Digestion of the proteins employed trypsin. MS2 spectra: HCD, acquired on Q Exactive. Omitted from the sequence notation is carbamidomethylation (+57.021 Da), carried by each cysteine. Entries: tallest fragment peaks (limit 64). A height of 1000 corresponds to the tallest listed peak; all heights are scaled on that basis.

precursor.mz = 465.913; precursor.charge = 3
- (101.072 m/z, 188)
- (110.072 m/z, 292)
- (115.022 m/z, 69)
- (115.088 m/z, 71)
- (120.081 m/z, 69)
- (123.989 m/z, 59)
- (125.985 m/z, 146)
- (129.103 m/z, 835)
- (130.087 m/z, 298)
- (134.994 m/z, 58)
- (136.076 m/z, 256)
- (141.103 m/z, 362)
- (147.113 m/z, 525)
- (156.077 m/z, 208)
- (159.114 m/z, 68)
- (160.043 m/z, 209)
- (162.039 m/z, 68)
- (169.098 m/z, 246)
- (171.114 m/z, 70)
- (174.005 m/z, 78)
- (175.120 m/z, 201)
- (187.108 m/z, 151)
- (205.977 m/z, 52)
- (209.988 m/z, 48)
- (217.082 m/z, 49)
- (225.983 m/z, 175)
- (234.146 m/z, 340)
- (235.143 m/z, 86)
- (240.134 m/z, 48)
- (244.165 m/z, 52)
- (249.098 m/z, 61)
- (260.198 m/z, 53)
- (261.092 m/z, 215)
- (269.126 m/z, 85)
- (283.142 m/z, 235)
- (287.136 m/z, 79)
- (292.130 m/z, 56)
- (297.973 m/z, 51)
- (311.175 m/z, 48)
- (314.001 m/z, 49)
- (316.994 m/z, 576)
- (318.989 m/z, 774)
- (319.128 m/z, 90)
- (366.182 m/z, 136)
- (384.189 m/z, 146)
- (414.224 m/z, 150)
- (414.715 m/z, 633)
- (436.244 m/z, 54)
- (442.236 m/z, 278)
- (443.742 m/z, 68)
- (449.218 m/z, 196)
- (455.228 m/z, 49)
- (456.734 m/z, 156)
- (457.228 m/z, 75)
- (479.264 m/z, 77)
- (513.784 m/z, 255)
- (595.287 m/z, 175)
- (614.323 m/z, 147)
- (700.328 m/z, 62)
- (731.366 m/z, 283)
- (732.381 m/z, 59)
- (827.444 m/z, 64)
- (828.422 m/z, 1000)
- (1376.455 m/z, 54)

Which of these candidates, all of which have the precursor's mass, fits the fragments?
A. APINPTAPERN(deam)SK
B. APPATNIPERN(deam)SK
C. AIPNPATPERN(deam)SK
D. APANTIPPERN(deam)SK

Answer: D, APANTIPPERN(deam)SK. Ion matches (b and y): 6 for A, 6 for B, 4 for C and 9 for D.

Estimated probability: 0.95
Ion assignments:
129.103,y1-18
130.087,y1-17
141.103,a2
147.113,y1
169.098,b2
234.146,y2
240.134,b3
269.126,int. ANT-18
283.142,int. PAN
287.136,int. ANT
384.189,int. PANT
414.715,y7^2
442.236,y12^3
455.228,b5
595.287,int. PPERN(deam)
614.323,y11^2
731.366,y6
828.422,y7